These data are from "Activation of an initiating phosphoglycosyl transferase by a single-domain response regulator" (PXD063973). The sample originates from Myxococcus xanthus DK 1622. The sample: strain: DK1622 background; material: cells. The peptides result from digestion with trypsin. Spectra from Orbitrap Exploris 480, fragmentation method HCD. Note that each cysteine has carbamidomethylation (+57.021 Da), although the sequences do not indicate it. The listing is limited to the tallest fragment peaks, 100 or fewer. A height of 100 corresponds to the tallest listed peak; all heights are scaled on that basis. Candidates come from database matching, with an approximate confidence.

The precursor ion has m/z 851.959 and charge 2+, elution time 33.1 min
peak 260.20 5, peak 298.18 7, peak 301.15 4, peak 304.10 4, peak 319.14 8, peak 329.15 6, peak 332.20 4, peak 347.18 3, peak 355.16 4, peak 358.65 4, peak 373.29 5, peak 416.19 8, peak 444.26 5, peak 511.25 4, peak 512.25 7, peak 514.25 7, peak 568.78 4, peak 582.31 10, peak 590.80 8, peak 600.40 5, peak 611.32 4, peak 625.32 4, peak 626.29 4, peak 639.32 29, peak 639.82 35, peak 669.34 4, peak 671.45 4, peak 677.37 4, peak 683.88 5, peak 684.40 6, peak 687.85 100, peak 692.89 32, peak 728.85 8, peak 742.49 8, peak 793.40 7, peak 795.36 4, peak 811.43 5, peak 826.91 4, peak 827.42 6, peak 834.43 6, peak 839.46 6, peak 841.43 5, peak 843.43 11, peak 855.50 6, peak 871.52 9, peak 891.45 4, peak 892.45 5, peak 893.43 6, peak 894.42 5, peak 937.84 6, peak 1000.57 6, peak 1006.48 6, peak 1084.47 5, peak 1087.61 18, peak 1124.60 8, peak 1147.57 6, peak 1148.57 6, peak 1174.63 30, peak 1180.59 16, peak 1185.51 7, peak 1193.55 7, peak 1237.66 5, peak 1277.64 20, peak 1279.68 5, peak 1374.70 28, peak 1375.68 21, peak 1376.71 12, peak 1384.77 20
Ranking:
1. GFNPLSSEEAANILIK: high
Mods: none; Bond coverage: 11 of 15; From protein: Uncharacterized protein (MXAN_7390, Q1CVS6); Termini: one end was not made by the enzyme; Order taken from the database: G1-N3, N12-I13, I15-K16
Fragment matches: 260.20 = y2, 373.29 = y3, 600.40 = y5, 671.45 = y6, 742.49 = y7, 871.52 = y8, 1000.57 = y9, 1087.61 = y10, 1174.63 = y11, 1384.77 = y13, 692.89 = y13^2+, 319.14 = b3, 416.19 = b4, 683.88 = y13-H2O^2+, 512.25 = b5-NH3, 843.43 = parent-NH3^2+, 298.18 = int. PLS